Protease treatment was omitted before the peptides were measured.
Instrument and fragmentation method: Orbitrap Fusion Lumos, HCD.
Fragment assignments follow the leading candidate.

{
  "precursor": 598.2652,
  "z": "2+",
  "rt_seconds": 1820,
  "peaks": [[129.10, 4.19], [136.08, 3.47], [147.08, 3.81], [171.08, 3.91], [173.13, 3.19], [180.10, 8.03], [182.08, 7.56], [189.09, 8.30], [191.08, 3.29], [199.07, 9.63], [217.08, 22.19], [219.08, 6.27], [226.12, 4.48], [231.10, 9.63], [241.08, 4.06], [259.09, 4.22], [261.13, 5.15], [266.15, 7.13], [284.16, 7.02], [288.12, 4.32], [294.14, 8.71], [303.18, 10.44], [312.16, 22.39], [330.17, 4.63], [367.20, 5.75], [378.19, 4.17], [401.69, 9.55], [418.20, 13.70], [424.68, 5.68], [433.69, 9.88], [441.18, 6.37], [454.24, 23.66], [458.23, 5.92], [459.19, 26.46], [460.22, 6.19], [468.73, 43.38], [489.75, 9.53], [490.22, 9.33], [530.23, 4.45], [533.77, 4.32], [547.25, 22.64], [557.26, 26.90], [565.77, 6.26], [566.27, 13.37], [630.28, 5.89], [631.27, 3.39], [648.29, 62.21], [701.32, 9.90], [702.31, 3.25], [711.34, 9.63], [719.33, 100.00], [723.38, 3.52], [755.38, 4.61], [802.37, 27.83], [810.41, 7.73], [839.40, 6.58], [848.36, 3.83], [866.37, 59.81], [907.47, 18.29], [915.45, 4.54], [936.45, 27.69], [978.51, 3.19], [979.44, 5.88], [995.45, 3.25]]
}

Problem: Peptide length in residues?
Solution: Number of residues: 10.

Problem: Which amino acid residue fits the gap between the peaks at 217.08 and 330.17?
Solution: Delta = 113.09; match: leucine or isoleucine (L/I) (residue mass 113.08).

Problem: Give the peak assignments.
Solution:
147.08  y1
303.18  y2
418.20  y3
547.25  y4
648.29  y5
719.33  y6
866.37  y7
433.69  y7^2
217.08  b2
330.17  b3
630.28  y5-H2O
701.32  y6-H2O
702.31  y6-NH3
802.37  y7-CH4SO
848.36  y7-H2O
401.69  y7-CH4SO^2
424.68  y7-H2O^2
915.45  y8-CH4SO
199.07  b2-H2O
312.16  b3-H2O
459.19  b4-H2O
530.23  b5-H2O
631.27  b6-H2O
189.09  a2
566.27  precursor-CH4SO^2
191.08  internal M[+15.9949]A-CO
219.08  internal M[+15.9949]A
231.10  internal TE
261.13  internal IM[+15.9949]

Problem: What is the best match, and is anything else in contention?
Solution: ESIM[+15.9949]ATEDRQ
ID confidence: 0.99

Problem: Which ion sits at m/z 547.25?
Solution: You are looking at y4 at m/z 547.25, which corresponds to the last 4 residues (EDRQ), charge 1+.